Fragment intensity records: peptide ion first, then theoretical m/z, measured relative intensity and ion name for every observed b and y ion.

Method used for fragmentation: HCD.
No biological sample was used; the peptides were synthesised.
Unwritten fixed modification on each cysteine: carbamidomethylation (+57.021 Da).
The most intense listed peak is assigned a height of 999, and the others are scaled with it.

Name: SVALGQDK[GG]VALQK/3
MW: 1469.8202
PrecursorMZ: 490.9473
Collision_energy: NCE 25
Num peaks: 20
147.113 50 y1
187.108 270 b2
258.145 120 b3
275.171 50 y2
371.229 10 b4
388.255 50 y3
400.753 10 y6++
458.267 20 y7++
459.293 130 y4
522.296 40 y8++
542.293 30 b10++
550.807 320 y9++
558.361 70 y5
598.835 20 b11++
607.349 200 y10++
642.867 999 y11++
692.401 10 y12++
800.499 30 y6
915.526 70 y7
1100.606 60 y9

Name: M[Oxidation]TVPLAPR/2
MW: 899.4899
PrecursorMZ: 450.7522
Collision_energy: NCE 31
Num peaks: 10
175.119 20 y1
249.090 230 b2
272.172 50 y2
277.176 140 y5++
343.209 50 y3
348.159 90 b3
456.293 50 y4
553.346 999 y5
652.414 120 y6
753.462 30 y7

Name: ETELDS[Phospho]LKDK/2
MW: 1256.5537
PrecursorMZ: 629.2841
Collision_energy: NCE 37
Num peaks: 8
147.113 819 y1
231.098 659 b2
262.140 999 y2
360.140 130 b3
390.235 849 y3
503.319 420 y4
785.344 140 y6
898.428 200 y7

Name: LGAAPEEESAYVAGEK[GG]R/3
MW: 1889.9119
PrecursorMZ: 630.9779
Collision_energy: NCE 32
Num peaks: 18
171.113 370 b2
175.119 130 y1
242.150 370 b3
313.187 100 b4
337.683 50 y5++
417.257 150 y2
546.299 100 y3
603.321 749 y4
674.358 999 y5
773.426 340 y6
789.873 160 y13++
936.490 260 y7
955.437 140 b10
1007.527 80 y8
1094.559 150 y9
1118.500 100 b11
1223.601 70 y10
1352.644 100 y11

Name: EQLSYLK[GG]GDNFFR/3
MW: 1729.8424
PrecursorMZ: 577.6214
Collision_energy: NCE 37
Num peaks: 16
175.119 150 y1
258.108 110 b2
322.187 100 y2
371.193 20 b3
469.256 90 y3
499.246 100 y7++
555.788 60 y8++
583.299 340 y4
637.320 10 y9++
680.836 10 y10++
698.326 130 y5
755.347 999 y6
997.485 310 y7
1110.569 110 y8
1273.632 20 y9
1360.664 10 y10